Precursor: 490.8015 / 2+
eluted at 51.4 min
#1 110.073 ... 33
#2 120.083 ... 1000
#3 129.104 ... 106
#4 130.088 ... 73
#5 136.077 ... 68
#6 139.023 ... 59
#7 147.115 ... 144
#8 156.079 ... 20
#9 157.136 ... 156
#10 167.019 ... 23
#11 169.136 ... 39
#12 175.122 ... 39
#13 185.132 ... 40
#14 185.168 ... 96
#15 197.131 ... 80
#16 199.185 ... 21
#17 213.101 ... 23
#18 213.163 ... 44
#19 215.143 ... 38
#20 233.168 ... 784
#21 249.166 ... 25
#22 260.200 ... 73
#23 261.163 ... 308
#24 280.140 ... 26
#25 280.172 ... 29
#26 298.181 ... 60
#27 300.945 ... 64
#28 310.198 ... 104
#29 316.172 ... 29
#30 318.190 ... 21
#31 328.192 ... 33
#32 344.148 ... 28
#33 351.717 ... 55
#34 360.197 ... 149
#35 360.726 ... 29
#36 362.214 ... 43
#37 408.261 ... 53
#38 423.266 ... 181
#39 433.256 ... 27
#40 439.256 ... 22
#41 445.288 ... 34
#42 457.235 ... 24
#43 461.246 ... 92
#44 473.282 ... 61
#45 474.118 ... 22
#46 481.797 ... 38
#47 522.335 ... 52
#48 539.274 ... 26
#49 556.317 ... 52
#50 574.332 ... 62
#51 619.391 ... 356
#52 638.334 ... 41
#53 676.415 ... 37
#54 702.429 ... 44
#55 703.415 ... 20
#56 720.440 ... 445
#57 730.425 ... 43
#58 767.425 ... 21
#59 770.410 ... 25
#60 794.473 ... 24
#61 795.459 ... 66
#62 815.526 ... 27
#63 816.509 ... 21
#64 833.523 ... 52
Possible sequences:
  FLTPVYLK	confident, 99%
Mods: none | Formula: C50H77N9O11 | Monoisotopic mass: 979.5743 Da | Precursor mass error: +14.5 ppm | Bonds covered: 7 of 7 | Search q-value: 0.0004 | Species: Brochothrix thermosphacta | Order taken from the database: none
Fragment assignments: 147.115 = y1 +K | 260.200 = y2 +L | 423.266 = y3 +Y | 522.335 = y4 +V | 619.391 = y5 +P | 310.198 = y5 2+ | 720.440 = y6 +T | 360.726 = y6 2+ | 833.523 = y7 +L | 261.163 = b2 +FL | 362.214 = b3 +T | 129.104 = y1-H2O | 130.088 = y1-NH3 | 702.429 = y6-H2O | 703.415 = y6-NH3 | 351.717 = y6-H2O 2+ | 408.261 = y7-H2O 2+ | 233.168 = a2 | 481.797 = parent-H2O 2+ | 169.136 = int(PV-CO) | 197.131 = int(PV) | 215.143 = int(LT) | 298.181 = int(TPV) | 360.197 = int(PVY) | 461.246 = int(TPVY) | 473.282 = int(PVYL) | 120.083 = imm F | 136.077 = imm Y

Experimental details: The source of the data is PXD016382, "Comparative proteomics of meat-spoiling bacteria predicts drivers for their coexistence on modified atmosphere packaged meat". Experimental condition: material: bacterial cells; medium: meat simulation medium; time: exponential growth phase. Proteolysis: trypsin. How were the spectra acquired? On Q Exactive HF-X, using HCD.